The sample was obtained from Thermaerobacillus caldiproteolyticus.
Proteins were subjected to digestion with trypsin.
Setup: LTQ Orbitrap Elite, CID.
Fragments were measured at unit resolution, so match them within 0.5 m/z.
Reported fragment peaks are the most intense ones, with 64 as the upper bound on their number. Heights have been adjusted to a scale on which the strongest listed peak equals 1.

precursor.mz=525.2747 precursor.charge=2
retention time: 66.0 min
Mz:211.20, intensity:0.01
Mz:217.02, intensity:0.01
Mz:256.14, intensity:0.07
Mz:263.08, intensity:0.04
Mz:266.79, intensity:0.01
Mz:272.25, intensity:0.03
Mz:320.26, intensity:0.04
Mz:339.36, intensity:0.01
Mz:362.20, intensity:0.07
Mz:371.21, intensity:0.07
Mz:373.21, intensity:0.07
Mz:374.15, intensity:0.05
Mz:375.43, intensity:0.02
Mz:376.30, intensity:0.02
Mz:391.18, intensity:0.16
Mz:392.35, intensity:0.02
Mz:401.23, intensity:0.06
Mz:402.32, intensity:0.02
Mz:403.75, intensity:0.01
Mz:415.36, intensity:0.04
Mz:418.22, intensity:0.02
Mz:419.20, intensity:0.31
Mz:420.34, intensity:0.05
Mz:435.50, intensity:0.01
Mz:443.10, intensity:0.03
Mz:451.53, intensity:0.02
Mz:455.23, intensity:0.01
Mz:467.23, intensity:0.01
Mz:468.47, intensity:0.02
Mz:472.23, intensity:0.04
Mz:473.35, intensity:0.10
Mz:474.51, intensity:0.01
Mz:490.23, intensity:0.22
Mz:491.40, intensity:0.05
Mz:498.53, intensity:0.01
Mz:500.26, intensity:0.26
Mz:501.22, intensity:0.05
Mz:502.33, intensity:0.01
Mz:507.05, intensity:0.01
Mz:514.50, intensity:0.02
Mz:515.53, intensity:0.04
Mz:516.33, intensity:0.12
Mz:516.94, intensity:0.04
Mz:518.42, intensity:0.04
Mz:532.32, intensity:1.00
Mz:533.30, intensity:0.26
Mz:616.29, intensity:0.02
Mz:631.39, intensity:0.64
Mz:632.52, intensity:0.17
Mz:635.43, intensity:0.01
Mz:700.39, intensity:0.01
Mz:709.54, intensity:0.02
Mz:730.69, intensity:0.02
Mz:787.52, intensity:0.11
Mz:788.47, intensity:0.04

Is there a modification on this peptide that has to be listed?
No modification to report.

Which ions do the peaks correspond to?
263.08  b2
391.18  a4
401.23  b4-H2O
402.32  b4-H2O isotope
419.20  b4
420.34  b4 isotope
490.23  a5
500.26  b5-H2O
501.22  b5-H2O isotope
516.33  parent-H2O^2+
518.42  b5
532.32  y4
533.30  y4 isotope
631.39  y5
632.52  y5 isotope
787.52  y7
788.47  y7 isotope

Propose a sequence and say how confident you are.
- FDGVVPPYR, almost certain

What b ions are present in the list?
b2, b4 and b5.